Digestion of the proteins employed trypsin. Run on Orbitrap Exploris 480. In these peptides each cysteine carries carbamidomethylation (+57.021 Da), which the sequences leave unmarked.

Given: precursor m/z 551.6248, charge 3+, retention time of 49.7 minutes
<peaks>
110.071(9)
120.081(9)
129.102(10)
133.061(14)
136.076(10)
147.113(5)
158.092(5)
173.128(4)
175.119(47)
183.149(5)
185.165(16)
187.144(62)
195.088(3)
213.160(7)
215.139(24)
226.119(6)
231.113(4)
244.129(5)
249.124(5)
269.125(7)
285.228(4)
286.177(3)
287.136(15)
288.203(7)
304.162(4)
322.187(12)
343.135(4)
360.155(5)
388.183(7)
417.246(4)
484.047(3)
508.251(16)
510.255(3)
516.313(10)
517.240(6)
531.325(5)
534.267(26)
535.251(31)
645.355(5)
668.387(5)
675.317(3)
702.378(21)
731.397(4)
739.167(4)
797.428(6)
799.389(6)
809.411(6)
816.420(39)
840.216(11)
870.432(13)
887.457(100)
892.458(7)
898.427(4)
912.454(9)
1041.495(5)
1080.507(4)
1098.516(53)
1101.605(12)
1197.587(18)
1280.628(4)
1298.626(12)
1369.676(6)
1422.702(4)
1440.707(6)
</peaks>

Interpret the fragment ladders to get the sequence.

The precursor's neutral mass is 1651.853 Da, given m/z 551.6248 and charge 3+.

Beginning at water plus a proton (19.018), read the y ions from the C-terminus:
y1 175.119: +156.101 = R
y2 288.203: +113.084 = L/I
y? 531.325: +243.122 = possibly D + K, or R + S
y? 668.387: +137.062 = H
y? 797.428: +129.041 = E
y? 912.454: +115.026 = D
y? 1041.495: +129.041 = E
y? 1098.516: +57.021 = G
y? 1197.587: +99.071 = V
y? 1298.626: +101.039 = T
y? 1369.676: +71.050 = A
y? 1440.707: +71.031 = A
Gap between the last y ion and the whole peptide (MH+): 212.15 = possibly L/I + V

From these steps alone: <gap 212.15>AATVGEDEH<gap 243.122>LR. L is written for L/I.

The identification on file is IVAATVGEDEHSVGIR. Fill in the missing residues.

Gap 212.15 -> IV (212.152)
Gap 243.122 -> SVG (243.122)
The whole peptide comes to 1651.853 Da, against 1651.853 measured.

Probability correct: 99%
Identified fragments:
110.071 imm(H)
158.092 y1-NH3
175.119 y1
185.165 a2
213.160 b2
226.119 int AAT-H2O
244.129 int AAT
288.203 y2
531.325 y5
668.387 y6
797.428 y7
912.454 y8
1041.495 y9
1080.507 y10-H2O
1098.516 y10
1197.587 y11
1280.628 y12-H2O
1298.626 y12
1369.676 y13
1422.702 y14-H2O
1440.707 y14
Looks chimeric with: TLANGEVELR (2+, m/z 551.30): b2 215.139, b3 286.177, y3 417.246, y4 516.313, y5 645.355, y6 702.378, y7 816.420, y8 887.457